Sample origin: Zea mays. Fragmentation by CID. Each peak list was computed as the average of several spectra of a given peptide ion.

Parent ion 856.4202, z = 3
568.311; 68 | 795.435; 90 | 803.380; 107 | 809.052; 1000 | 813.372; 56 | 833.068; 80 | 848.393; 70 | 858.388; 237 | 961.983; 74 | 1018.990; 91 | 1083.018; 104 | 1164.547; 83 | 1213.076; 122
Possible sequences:
  AAPYQDLLAHC[Carbamidomethyl]QEFQNLVNAHK	strong
Monoisotopic mass: 2566.2387 Da | Intensity explained: 75%
Peak identities: 809.052 y20+++, 1213.076 y20++, 1083.018 y18++, 1018.990 y17++, 795.435 y7, 1164.547 y19++, 848.393 y14++, 568.311 y5